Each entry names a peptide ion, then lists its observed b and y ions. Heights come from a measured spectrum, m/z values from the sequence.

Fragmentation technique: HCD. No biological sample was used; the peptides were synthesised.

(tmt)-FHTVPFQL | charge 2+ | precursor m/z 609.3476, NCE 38
132.102 7 y1
260.160 22 y2
357.710 14 b4(2+)
377.239 24 b1
406.237 4 b5(2+)
407.229 7 y3
504.282 14 y4
514.298 40 b2
615.345 100 b3
714.414 72 b4
811.466 5 b5
958.535 8 b6

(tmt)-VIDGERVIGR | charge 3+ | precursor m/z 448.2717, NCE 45
173.116 4 y3(2+)
175.119 100 y1
232.140 40 y2
300.701 12 y5(2+)
329.239 72 b1
345.224 28 y3
365.222 3 y6(2+)
393.733 53 y7(2+)
442.323 28 b2
444.293 49 y4
450.261 19 b6(2+)
451.246 2 y8(2+)
507.788 4 y9(2+)
556.337 2 b8(2+)
557.350 51 b3
614.371 21 b4
743.414 11 b5

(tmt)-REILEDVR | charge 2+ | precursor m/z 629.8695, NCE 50
175.119 85 y1
274.187 100 y2
371.245 2 b4(2+)
386.271 9 b1
389.214 3 y3
435.766 2 b5(2+)
493.279 4 b6(2+)
515.314 6 b2
628.398 3 b3
631.341 1 y5
741.482 2 b4
744.425 1 y6
870.525 4 b5
985.552 3 b6

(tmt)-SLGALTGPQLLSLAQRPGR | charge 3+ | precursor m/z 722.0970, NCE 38
175.119 38 y1
243.151 6 y4(2+)
307.180 5 y5(2+)
317.202 49 b1
329.193 98 y3
342.699 10 y6(2+)
399.241 7 y7(2+)
430.286 25 b2
442.757 15 y8(2+)
485.294 5 y4
487.308 29 b3
499.299 16 y9(2+)
555.841 11 y10(2+)
558.345 93 b4
613.353 8 y5
668.396 35 y12(2+)
671.429 99 b5
684.390 27 y6
696.907 34 y13(2+)
747.431 27 y14(2+)
772.477 82 b6
797.474 12 y7
803.973 13 y15(2+)
829.498 100 b7
839.492 9 y16(2+)
868.002 31 y17(2+)
884.506 32 y8
918.549 22 b16(2+)
924.544 24 y18(2+)
995.586 18 b18(2+)
997.590 19 y9
1054.609 29 b9
1110.674 6 y10
1167.693 6 b10
1280.778 2 b11
1335.786 3 y12
1392.807 3 y13

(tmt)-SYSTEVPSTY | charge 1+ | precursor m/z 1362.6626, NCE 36
182.081 1 y1
283.129 2 y2
317.202 15 b1
467.214 2 y4
480.266 15 b2
567.298 21 b3
668.345 29 b4
797.388 100 b5
896.456 13 b6
1080.541 1 b8

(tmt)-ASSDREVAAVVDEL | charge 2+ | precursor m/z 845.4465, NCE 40
132.102 8 y1
261.145 2 y2
301.207 17 b1
376.171 2 y3
388.239 8 b2
475.271 6 b3
487.759 16 b7(2+)
523.277 47 b8(2+)
550.801 2 y10(2+)
558.796 100 b9(2+)
590.298 33 b4
608.330 51 b10(2+)
657.864 14 b11(2+)
715.378 70 b12(2+)
746.399 4 b5
779.899 5 b13(2+)
875.442 3 b6
974.510 2 b7
1045.548 7 b8
1100.595 12 y10
1116.585 18 b9
1215.653 8 b10
1314.721 1 b11
1389.686 3 y13
1429.748 4 b12

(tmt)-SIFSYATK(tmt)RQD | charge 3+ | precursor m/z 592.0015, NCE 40
134.045 11 y1
262.103 8 y2
317.202 68 b1
418.204 9 y3
430.286 81 b2
577.355 62 b3
664.387 100 b4
672.859 15 y9(2+)
678.900 28 b8(2+)
729.401 28 y10(2+)
827.450 25 b5
876.510 9 y5
898.487 13 b6
1197.642 9 y8

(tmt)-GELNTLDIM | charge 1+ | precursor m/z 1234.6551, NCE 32
287.192 3 b1
416.234 16 b2
529.318 12 b3
643.361 23 b4
744.409 22 b5
857.493 17 b6
972.520 100 b7
1085.604 21 b8

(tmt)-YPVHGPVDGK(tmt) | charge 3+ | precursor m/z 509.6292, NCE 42
363.710 17 b4(2+)
372.726 5 y5(2+)
376.276 10 y1
392.221 19 b5(2+)
393.234 91 b1
401.237 1 y6(2+)
433.297 79 y2
440.748 2 b6(2+)
469.766 6 y7(2+)
490.286 35 b2
547.795 1 b8(2+)
548.324 73 y3
567.827 1 y9(2+)
589.355 100 b3
647.393 23 y4
726.414 8 b4
744.445 15 y5
783.435 5 b5
801.467 14 y6

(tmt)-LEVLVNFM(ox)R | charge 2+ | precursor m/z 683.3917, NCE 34
175.119 85 y1
322.154 3 y2
343.254 91 b1
469.223 3 y3
472.297 92 b2
571.365 64 b3
583.266 8 y4
682.334 5 y5
684.449 100 b4
783.518 74 b5
795.418 12 y6
894.487 15 y7
897.561 63 b6
1023.529 18 y8
1044.629 24 b7
1191.665 6 b8

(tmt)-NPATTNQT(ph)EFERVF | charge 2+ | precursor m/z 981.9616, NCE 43
166.086 2 y1
265.155 3 y2
344.213 100 b1
421.256 23 y3
441.266 15 b2
512.303 17 b3
550.298 6 y4
613.351 6 b4
697.367 14 y5
714.398 2 b5
826.409 7 y6
828.441 3 b6
1007.423 5 y7
1135.482 2 y8
1249.525 8 y9
1350.573 6 y10

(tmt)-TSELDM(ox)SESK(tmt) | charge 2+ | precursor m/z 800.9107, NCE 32
331.218 31 b1
376.276 21 y1
418.250 13 b2
463.308 45 y2
547.292 43 b3
592.350 16 y3
660.377 21 b4
679.382 22 y4
775.404 100 b5
826.418 30 y5
922.439 7 b6
941.445 10 y6
1009.471 3 b7
1054.529 9 y7
1138.514 9 b8
1183.571 3 y8
1225.546 4 b9
1270.603 10 y9

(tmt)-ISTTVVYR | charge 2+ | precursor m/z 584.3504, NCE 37
175.119 73 y1
338.182 10 y2
343.254 25 b1
430.286 8 b2
437.251 7 y3
531.334 15 b3
536.319 7 y4
632.382 81 b4
637.367 10 y5
731.450 100 b5
738.414 14 y6
825.446 73 y7
830.518 63 b6
993.582 18 b7